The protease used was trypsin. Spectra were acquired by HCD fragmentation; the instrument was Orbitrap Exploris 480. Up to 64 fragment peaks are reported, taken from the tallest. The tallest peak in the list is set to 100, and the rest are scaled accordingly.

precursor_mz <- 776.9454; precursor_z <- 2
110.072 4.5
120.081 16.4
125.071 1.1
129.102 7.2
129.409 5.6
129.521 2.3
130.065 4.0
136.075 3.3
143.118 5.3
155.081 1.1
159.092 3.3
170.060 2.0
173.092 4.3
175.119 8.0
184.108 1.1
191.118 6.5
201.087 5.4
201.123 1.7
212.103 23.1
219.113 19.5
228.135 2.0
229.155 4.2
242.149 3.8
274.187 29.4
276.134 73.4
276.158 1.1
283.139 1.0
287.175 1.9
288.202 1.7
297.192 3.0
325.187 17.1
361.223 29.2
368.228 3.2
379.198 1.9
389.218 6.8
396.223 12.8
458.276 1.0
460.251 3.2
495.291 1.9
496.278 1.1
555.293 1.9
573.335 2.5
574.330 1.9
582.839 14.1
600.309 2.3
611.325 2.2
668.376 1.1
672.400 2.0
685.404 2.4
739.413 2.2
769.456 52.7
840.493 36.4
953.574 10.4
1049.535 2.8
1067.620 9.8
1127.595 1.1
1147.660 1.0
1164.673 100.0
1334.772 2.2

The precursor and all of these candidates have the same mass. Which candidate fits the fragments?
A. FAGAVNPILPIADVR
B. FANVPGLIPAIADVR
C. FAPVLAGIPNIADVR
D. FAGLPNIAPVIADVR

FAGLPNIAPVIADVR, option D.

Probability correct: 0.99
Marked peaks: F immonium 120.081 | y1 175.119 | internal PN-CO 184.108 | a2 191.118 | internal PN 212.103 | b2 219.113 | internal NI 228.135 | internal AGL 242.149 | y2 274.187 | b3 276.134 | internal LPN 325.187 | a4 361.223 | b4 389.218 | internal PNIA 396.223 | y4 460.251 | internal PVIAD 496.278 | y5 573.335 | y11-NH3++ 574.330 | y11++ 582.839 | b6 600.309 | y6 672.400 | y7 769.456 | y8 840.493 | y9 953.574 | y10 1067.620 | b12-NH3 1147.660 | b12 1164.673 | y13 1334.772